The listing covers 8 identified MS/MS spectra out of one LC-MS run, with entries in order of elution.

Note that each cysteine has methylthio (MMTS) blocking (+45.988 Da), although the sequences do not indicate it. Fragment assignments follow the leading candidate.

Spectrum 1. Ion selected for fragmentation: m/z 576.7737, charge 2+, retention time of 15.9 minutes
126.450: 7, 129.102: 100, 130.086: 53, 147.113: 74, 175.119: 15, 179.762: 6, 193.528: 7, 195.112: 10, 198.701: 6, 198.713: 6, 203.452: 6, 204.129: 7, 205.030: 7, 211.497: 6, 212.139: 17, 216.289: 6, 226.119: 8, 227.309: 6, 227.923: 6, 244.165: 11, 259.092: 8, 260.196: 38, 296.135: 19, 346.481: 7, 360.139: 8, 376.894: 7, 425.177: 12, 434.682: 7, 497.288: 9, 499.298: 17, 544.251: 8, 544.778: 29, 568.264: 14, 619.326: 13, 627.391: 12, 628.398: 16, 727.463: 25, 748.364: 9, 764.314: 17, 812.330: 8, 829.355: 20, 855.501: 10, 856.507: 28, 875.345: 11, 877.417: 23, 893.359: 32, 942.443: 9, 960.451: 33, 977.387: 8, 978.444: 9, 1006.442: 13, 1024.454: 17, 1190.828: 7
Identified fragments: 147.113 -> y1, 260.196 -> y2, 619.326 -> y5, 748.364 -> y6, 877.417 -> y7, 1024.454 -> y8, 764.314 -> b6, 893.359 -> b7, 1006.442 -> b8, 129.102 -> y1-H2O, 130.086 -> y1-NH3, 960.451 -> y8-CH4SO, 212.139 -> b2-CH4SO, 829.355 -> b7-CH4SO, 875.345 -> b7-H2O, 942.443 -> b8-CH4SO, 978.444 -> a8, 544.778 -> parent-CH4SO++, 568.264 -> parent-NH3++, 360.139 -> internal EET
Match: KM(ox)EETEEIK - firm, 99%
Monoisotopic mass: 1151.5380 Da
Bonds covered: 7 of 8
Apparently also in the isolation window: TGHEVKPGGIR [z=2] - 175.119 -> y1, 296.135 -> b3, 425.177 -> b4, 499.298 -> y5, 627.391 -> y6, 855.501 -> y8

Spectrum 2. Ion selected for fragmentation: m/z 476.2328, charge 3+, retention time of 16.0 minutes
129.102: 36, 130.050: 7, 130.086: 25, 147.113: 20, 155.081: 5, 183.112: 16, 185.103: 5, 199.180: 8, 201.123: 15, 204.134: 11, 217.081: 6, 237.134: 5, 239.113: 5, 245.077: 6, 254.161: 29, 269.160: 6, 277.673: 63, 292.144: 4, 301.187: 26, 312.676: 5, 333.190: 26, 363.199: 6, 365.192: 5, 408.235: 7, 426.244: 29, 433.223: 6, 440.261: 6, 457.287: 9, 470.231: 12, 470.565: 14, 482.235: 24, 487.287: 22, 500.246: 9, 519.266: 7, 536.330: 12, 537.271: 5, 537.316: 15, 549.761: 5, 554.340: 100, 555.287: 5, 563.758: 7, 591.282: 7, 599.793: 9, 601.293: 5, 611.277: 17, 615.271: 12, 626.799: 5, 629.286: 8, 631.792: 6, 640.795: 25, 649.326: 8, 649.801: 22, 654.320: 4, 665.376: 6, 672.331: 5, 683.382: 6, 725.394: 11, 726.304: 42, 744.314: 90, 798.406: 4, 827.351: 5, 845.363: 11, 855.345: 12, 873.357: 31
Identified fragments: 147.113 -> y1, 204.134 -> y2, 301.187 -> y3, 457.287 -> y4, 554.340 -> y5, 277.673 -> y5++, 683.382 -> y6, 798.406 -> y7, 599.793 -> y10++, 649.326 -> y11++, 433.223 -> y11+++, 500.246 -> b4, 629.286 -> b5, 744.314 -> b6, 873.357 -> b7, 563.758 -> b9++, 640.795 -> b11++, 129.102 -> y1-H2O, 130.086 -> y1-NH3, 440.261 -> y4-NH3, 537.316 -> y5-NH3, 269.160 -> y5-NH3++, 665.376 -> y6-H2O, 333.190 -> y6-H2O++, 591.282 -> y10-NH3++, 482.235 -> b4-H2O, 611.277 -> b5-H2O, 726.304 -> b6-H2O, 855.345 -> b7-H2O, 631.792 -> b11-H2O++, 201.123 -> a2, 601.293 -> a5, 845.363 -> a7, 470.231 -> parent-H2O+++, 155.081 -> internal PG, 217.081 -> internal DE-CO, 245.077 -> internal DE, 254.161 -> internal PR, 408.235 -> internal PRPG, 470.565 -> parent-H2O+++ M+1
Match: EVRDEDEPRPGK - firm, 99%
Monoisotopic mass: 1425.6848 Da
Bonds covered: 10 of 11

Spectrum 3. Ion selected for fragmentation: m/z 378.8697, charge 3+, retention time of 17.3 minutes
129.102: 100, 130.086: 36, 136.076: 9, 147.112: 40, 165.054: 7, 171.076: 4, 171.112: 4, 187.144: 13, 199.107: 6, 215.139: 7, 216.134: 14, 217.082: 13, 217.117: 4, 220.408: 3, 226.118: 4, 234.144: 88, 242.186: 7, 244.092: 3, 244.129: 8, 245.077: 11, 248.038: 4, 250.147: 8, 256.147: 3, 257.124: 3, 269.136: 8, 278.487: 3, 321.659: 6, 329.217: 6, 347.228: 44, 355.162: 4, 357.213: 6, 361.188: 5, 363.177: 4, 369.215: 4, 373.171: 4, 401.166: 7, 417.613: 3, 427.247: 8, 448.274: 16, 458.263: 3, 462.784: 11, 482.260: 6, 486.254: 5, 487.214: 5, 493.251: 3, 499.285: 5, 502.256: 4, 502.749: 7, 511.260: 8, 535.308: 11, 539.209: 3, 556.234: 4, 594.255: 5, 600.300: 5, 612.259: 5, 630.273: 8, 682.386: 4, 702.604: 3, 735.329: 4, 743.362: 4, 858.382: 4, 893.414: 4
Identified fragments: 147.112 -> y1, 234.144 -> y2, 347.228 -> y3, 448.274 -> y4, 535.308 -> y5, 893.414 -> y8, 511.260 -> y9++, 242.186 -> b2, 357.213 -> b3, 486.254 -> b4, 600.300 -> b5, 129.102 -> y1-H2O, 130.086 -> y1-NH3, 216.134 -> y2-H2O, 217.117 -> y2-NH3, 502.256 -> y9-H2O++, 502.749 -> y9-NH3++, 329.217 -> a3, 458.263 -> a4, 187.144 -> internal TL-CO, 215.139 -> internal TL, 217.082 -> internal DE-CO, 244.092 -> internal EN, 244.129 -> internal KD, 245.077 -> internal DE, 355.162 -> internal KDE-H2O, 373.171 -> internal KDE, 487.214 -> internal KDEN
Match: LKDENSTLSK - firm, 99%
Monoisotopic mass: 1133.5928 Da
Bonds covered: 9 of 9

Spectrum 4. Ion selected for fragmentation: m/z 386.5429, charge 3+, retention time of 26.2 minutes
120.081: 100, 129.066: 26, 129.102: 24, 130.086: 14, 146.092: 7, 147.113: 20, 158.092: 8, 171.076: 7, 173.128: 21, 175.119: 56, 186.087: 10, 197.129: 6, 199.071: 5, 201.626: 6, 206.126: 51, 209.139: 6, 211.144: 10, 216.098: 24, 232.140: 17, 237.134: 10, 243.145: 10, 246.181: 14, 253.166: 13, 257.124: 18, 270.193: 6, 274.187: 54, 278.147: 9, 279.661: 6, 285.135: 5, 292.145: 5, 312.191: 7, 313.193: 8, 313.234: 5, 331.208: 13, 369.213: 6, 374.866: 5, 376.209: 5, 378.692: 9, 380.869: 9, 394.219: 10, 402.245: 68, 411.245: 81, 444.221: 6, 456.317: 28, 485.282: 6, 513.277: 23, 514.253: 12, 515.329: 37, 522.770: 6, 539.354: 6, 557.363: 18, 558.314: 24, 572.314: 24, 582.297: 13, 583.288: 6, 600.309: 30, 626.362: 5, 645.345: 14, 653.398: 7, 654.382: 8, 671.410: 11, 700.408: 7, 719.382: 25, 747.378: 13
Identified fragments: 175.119 -> y1, 274.187 -> y2, 411.245 -> y3, 206.126 -> y3++, 558.314 -> y4, 279.661 -> y4++, 645.345 -> y5, 522.770 -> y8++, 270.193 -> b2, 513.277 -> b4, 600.309 -> b5, 747.378 -> b6, 158.092 -> y1-NH3, 394.219 -> y3-NH3, 378.692 -> y6-NH3++, 514.253 -> y8-NH3++, 253.166 -> b2-NH3, 582.297 -> b5-H2O, 583.288 -> b5-NH3, 292.145 -> b5-NH3++, 485.282 -> a4, 572.314 -> a5, 719.382 -> a6, 380.869 -> parent-NH3+++, 209.139 -> internal HV-CO, 216.098 -> internal QS, 237.134 -> internal HV, 285.135 -> internal FH, 120.081 -> imm. F
Match: IRDQSFHVR - firm, 99%
Monoisotopic mass: 1156.6101 Da
Bonds covered: 7 of 8

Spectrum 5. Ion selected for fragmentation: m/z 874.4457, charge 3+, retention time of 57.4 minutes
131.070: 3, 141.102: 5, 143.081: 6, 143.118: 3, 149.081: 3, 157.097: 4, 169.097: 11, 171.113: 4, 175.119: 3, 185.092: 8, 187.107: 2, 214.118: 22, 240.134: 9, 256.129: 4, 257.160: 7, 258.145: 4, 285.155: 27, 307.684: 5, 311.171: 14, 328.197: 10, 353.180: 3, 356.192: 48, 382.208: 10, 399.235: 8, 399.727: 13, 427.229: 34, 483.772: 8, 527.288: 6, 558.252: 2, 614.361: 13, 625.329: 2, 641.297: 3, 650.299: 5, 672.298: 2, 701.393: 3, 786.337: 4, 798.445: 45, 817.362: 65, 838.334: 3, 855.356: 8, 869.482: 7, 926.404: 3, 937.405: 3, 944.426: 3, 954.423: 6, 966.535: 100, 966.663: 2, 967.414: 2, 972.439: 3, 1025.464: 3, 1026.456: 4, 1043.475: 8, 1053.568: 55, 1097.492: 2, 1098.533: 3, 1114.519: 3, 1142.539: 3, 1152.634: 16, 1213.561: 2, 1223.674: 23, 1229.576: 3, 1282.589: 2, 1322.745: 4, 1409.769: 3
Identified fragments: 175.119 -> y1, 614.361 -> y6, 307.684 -> y6++, 701.393 -> y7, 798.445 -> y8, 399.727 -> y8++, 869.482 -> y9, 966.535 -> y10, 483.772 -> y10++, 1053.568 -> y11, 527.288 -> y11++, 1152.634 -> y12, 1223.674 -> y13, 1322.745 -> y14, 1409.769 -> y15, 143.081 -> b2, 214.118 -> b3, 285.155 -> b4, 356.192 -> b5, 427.229 -> b6, 625.329 -> b8, 257.160 -> y2-NH3, 328.197 -> a5, 399.235 -> a6, 141.102 -> internal AP-CO, 143.118 -> internal VA-CO, 157.097 -> internal SP-CO, 169.097 -> internal AP, 171.113 -> internal VA, 185.092 -> internal SP, 187.107 -> internal SV, 240.134 -> internal AAP, 256.129 -> internal SPA, 258.145 -> internal SVA, 311.171 -> internal AAAP, 353.180 -> internal SPAP, 558.252 -> internal PTSASN
Match: AAAAAAPTSASNNNSVAVSPAPSPAATVR - firm, 99%
Monoisotopic mass: 2620.3205 Da
Bonds covered: 17 of 28

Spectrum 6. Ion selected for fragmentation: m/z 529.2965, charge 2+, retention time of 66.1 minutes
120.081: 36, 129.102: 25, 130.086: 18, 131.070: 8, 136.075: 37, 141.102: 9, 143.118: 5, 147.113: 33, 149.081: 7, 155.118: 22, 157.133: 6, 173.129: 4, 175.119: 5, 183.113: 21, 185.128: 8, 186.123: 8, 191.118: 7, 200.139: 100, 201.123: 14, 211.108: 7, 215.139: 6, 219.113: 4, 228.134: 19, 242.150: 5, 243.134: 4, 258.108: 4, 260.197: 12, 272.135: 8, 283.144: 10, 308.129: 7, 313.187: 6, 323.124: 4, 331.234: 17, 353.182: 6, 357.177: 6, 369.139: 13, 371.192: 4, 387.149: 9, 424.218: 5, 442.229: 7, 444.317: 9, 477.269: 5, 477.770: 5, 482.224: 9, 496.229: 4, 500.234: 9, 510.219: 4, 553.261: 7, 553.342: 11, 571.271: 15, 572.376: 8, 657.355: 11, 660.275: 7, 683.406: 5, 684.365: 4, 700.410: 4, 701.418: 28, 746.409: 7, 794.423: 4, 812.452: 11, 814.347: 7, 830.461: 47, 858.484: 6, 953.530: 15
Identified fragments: 147.113 -> y1, 260.197 -> y2, 331.234 -> y3, 444.317 -> y4, 572.376 -> y5, 701.418 -> y6, 830.461 -> y7, 228.134 -> b2, 357.177 -> b3, 129.102 -> y1-H2O, 130.086 -> y1-NH3, 683.406 -> y6-H2O, 812.452 -> y7-H2O, 211.108 -> b2-NH3, 200.139 -> a2, 157.133 -> internal LA-CO, 185.128 -> internal LA, 215.139 -> internal LE-CO, 242.150 -> internal QL, 243.134 -> internal LE, 258.108 -> internal EQ, 313.187 -> internal QLA, 353.182 -> internal EQL-H2O, 369.139 -> internal EEQ-H2O, 371.192 -> internal EQL, 387.149 -> internal EEQ, 442.229 -> internal EQLA, 500.234 -> internal LEEQ
Match: NLEEQLAIK - firm, 99%
Monoisotopic mass: 1056.5815 Da
Bonds covered: 7 of 8

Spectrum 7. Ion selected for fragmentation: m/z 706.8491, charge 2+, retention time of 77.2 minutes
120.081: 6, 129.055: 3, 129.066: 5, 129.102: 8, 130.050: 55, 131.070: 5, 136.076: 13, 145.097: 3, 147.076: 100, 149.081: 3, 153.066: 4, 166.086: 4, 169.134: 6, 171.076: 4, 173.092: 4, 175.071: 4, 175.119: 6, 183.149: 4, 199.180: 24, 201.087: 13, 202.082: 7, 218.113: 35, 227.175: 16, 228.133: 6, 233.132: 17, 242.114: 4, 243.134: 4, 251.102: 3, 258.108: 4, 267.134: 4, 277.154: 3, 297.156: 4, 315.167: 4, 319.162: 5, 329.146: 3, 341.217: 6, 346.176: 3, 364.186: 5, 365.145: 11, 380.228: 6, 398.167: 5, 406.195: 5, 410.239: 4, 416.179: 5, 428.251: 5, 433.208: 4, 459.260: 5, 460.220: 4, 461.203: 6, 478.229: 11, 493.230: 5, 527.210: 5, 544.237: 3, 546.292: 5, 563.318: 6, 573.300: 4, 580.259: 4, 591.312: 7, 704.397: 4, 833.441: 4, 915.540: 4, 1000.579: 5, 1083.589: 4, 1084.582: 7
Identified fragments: 147.076 -> y1, 218.113 -> y2, 319.162 -> y3, 406.195 -> y4, 493.230 -> y5, 580.259 -> y6, 227.175 -> b2, 341.217 -> b3, 428.251 -> b4, 591.312 -> b5, 704.397 -> b6, 833.441 -> b7, 129.066 -> y1-H2O, 130.050 -> y1-NH3, 201.087 -> y2-NH3, 410.239 -> b4-H2O, 573.300 -> b5-H2O, 199.180 -> a2, 563.318 -> a5, 145.097 -> internal TA-CO, 173.092 -> internal TA, 175.071 -> internal SS, 202.082 -> internal NS, 228.133 -> internal LN, 243.134 -> internal LE, 251.102 -> internal SY, 277.154 -> internal YL, 297.156 -> internal LNS-H2O, 315.167 -> internal LNS, 346.176 -> internal SYL-H2O, 364.186 -> internal SYL, 365.145 -> internal NSY, 478.229 -> internal LNSY, 136.076 -> imm. Y
Match: ILNSYLESSSTAQ - firm, 99%
Monoisotopic mass: 1411.6831 Da
Bonds covered: 11 of 12

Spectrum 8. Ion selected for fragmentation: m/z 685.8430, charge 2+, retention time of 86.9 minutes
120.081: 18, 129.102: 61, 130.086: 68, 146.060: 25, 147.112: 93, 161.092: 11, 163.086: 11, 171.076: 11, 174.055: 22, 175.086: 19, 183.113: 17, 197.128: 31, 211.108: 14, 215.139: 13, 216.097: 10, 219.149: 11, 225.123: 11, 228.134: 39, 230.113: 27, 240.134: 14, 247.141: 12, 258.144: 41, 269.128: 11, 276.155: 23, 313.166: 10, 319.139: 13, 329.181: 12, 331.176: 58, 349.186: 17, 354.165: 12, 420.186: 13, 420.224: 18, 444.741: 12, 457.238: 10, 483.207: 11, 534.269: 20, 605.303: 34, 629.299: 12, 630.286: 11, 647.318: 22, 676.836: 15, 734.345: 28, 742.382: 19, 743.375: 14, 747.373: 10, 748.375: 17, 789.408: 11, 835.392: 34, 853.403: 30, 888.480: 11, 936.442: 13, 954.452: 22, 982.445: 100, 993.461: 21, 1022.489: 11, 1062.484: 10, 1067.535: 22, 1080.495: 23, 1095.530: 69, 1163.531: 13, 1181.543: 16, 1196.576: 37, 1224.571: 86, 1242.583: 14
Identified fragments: 147.112 -> y1, 276.155 -> y2, 789.408 -> y6, 888.480 -> y7, 444.741 -> y7++, 225.123 -> b2, 354.165 -> b3, 483.207 -> b4, 853.403 -> b7, 982.445 -> b8, 1095.530 -> b9, 1224.571 -> b10, 129.102 -> y1-H2O, 130.086 -> y1-NH3, 258.144 -> y2-H2O, 835.392 -> b7-H2O, 197.128 -> a2, 954.452 -> a8, 1067.535 -> a9, 1196.576 -> a10, 676.836 -> parent-H2O++
Match: (pyro)-QLEEVRDELEK - firm, 99%
Monoisotopic mass: 1369.6725 Da
Bonds covered: 8 of 10

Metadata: Species of origin: Marchantia polymorpha. Digestion protease: trypsin. Spectra were acquired by HCD fragmentation; the instrument was Orbitrap Exploris 480.